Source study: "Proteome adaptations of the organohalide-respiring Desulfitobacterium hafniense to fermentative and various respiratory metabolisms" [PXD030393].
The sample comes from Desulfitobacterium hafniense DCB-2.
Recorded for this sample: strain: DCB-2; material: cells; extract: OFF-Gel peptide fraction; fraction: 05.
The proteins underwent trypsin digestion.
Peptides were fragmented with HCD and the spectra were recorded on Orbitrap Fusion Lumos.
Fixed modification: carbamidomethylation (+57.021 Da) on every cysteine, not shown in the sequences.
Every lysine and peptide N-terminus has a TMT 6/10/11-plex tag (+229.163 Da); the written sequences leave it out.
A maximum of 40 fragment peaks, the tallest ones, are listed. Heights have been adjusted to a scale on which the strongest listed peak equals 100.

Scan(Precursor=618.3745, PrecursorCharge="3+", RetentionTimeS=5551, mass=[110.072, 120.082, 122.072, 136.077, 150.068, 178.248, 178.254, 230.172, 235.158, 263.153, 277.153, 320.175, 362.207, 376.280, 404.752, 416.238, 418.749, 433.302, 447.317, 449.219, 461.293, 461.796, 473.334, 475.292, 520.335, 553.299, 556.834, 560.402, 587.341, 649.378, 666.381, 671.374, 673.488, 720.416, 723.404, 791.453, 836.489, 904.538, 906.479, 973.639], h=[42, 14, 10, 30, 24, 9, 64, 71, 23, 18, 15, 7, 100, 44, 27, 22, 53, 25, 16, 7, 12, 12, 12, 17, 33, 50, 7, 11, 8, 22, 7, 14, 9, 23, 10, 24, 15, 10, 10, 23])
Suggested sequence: ADHIGLILAAESGK
Match probability: 99%
Modified residues: only the fixed ones; Chemical formula: C77[13C]8H143N19[15N]2O24; Calculated monoisotopic mass: 1852.0824 Da; Precursor error: +10.4 ppm; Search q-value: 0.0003; Precursor neutral mass: 1852.102 Da
Peak identities: 376.280 (y1), 433.302 (y2), 520.335 (y3), 649.378 (y4), 720.416 (y5), 791.453 (y6), 904.538 (y7), 416.238 (b2), 553.299 (b3), 277.153 (b3^2), 666.381 (b4), 723.404 (b5), 362.207 (b5^2), 836.489 (b6), 418.749 (b6^2), 475.292 (b7^2), 110.072 (imm H), 230.172 (tag ion)